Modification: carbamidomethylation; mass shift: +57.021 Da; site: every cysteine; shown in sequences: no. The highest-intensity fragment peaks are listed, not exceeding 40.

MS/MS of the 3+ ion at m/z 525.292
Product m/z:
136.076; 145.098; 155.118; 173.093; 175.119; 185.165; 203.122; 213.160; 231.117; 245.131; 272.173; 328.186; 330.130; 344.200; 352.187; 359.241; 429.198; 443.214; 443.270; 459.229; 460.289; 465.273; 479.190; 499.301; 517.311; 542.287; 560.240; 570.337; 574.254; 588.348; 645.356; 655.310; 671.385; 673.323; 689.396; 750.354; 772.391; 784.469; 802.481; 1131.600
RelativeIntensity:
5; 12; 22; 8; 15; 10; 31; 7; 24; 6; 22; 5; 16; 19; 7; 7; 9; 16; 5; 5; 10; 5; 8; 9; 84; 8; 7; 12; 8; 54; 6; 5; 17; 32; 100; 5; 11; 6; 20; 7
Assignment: VMLVDDVITAGTAIR - 99%
Modifications: none
Chemical formula: C68H120N18O22S
Share of listed intensity explained: 85%
Bonds covered: 11 of 14
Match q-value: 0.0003
From protein: Orotate phosphoribosyltransferase (pyrE, A0A4Q2E6J4)
Position in protein: 120-134
Taxon: Enterobacter cloacae
Measured neutral mass: 1572.854 Da
Order not fixed by the main ion series: V1-M2, A13-I14
Marked peaks: internal-TA-CO (145.098), internal-TA (173.093), y1 (175.119), internal-LV-CO (185.165), a2 (203.122), internal-LV (213.160), b2 (231.117), internal-ML (245.131), internal-LVD (328.186), internal-VDD (330.130), b3 (344.200), y3 (359.241), internal-VDDV (429.198), internal-LVDD (443.214), b4 (443.270), internal-MLVD (459.229), y4 (460.289), y5-H2O (499.301), y5 (517.311), y6-H2O (570.337), y6 (588.348), b6-H2O (655.310), y7-H2O (671.385), b6 (673.323), y7 (689.396), b7 (772.391), y8-H2O (784.469), y8 (802.481), y11 (1131.600)

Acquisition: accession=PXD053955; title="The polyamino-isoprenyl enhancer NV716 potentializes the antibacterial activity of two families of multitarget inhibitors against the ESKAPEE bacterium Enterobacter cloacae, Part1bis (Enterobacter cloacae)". Species of origin: Enterobacter cloacae. Experimental condition: strain: ATCC 23355; material: cell lysate; extract: streptavidin enrichment of click-labelled proteins. The protease here was trypsin. For these measurements the instrument was Q Exactive Plus. Peaks come from MaxQuant's processed lists, in which most multiply charged fragments are given as 1+.